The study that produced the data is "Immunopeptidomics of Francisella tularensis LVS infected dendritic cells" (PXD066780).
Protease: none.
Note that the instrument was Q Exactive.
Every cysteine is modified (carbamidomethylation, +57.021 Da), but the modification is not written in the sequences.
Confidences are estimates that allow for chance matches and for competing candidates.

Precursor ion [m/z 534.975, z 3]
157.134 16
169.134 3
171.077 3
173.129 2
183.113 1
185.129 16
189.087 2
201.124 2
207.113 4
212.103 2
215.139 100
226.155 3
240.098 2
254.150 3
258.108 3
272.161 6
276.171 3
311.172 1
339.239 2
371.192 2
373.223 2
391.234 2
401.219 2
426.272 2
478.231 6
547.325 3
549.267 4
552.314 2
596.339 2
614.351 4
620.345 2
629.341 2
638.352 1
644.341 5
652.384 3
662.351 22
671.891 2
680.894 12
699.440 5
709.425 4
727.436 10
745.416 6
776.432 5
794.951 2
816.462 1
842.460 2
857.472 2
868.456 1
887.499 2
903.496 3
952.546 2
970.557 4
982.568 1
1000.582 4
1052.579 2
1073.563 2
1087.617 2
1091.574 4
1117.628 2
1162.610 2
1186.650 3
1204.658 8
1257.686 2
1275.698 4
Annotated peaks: 215.14 (y2), 745.42 (y14^2), 185.13 (b2), 272.16 (b3), 547.33 (b5), 662.35 (b6), 887.50 (b8), 1000.58 (b9), 1087.62 (b10), 1275.70 (b12), 638.35 (b12^2), 254.15 (b3-H2O), 401.22 (b4-H2O), 644.34 (b6-H2O), 982.57 (b9-H2O), 1257.69 (b12-H2O), 629.34 (b12-H2O^2), 157.13 (a2), 171.08 (ST-H2O internal), 173.13 (IS-CO internal), 183.11 (IS-H2O internal), 189.09 (ST internal), 201.12 (IS internal), 226.16 (PK internal), 276.17 (FK internal), 339.24 (PKI internal), 426.27 (PKIS internal), 478.23 (SFKD internal), 614.35 (PKISTS internal)
Peptide candidates: {"IASFKDPKISTSLPV": "secure"}
Molecular formula: C74H123N17O22
Monoisotopic mass: 1601.9029 Da
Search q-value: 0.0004
Observed mass: 1601.903 Da